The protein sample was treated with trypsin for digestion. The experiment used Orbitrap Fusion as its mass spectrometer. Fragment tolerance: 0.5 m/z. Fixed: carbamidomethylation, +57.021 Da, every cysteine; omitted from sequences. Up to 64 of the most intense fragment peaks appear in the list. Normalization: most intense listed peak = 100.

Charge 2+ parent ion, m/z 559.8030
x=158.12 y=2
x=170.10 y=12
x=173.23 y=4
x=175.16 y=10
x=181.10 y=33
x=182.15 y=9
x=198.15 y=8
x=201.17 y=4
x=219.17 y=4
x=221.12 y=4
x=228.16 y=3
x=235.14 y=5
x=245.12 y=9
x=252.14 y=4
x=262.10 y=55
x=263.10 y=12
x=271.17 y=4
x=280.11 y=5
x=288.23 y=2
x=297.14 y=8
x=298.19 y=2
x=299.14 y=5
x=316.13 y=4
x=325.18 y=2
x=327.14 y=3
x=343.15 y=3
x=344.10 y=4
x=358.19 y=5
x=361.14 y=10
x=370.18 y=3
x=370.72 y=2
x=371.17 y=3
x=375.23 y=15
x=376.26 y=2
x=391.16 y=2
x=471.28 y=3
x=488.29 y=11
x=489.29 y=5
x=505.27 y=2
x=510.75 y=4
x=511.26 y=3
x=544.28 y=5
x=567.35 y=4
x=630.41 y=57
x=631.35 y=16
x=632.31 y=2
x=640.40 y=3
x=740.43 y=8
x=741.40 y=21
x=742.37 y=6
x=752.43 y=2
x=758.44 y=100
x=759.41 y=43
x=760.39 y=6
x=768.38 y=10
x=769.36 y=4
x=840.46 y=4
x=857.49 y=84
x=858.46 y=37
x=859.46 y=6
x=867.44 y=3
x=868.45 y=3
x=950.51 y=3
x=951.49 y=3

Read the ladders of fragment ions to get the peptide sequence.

The 2+ precursor ion, m/z 559.8030, has neutral mass 1117.591 Da.

y series, C-terminal residue first, counted from water plus a proton (19.018):
y1 175.16: +156.14 = R
y2 288.23: +113.07 = L/I
y3 375.23: +87.00 = S
y4 488.29: +113.06 = L/I
y6 630.41: +142.12 = a gap consistent with A + A
y7 758.44: +128.03 = K/Q
y8 857.49: +99.05 = V
Interval from the last y ion to the full peptide (MH+): 261.11 = a gap that could be C(+57.02) + T, or F + N, or M(+15.99) + N

b-ion ladder, read starting at the N-terminus, from a single proton (1.007):
b2 262.10: +261.09 = a gap that could be C(+57.02) + T, or F + N, or M(+15.99) + N
b3 361.14: +99.04 = V

Together the steps give <gap 261.09>V(K/Q)<gap 142.12>LSLR, with each open stretch written as its mass. Read L as L or I.

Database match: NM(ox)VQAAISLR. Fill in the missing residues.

- NM(ox): calculated 261.078, observed 261.09
- AA: calculated 142.074, observed 142.12
The peptide's calculated mass is 1117.591 Da.

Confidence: high
Explained peaks: 758.44: y7 | 857.49: y8 | 630.41: y6 | 262.10: b2 | 759.41: y7 iso1 | 858.46: y8 iso1 | 741.40: y7-NH3 | 375.23: y3 | 488.29: y4 | 175.16: y1 | 361.14: b3 | 245.12: b2-NH3 | 740.43: y7-H2O | 742.37: y7-NH3 iso1 | 358.19: y3-NH3 | 344.10: b3-NH3 | 840.46: y8-NH3 | 343.15: b3-H2O | 376.26: y3 iso1 | 288.23: y2 | 158.12: y1-NH3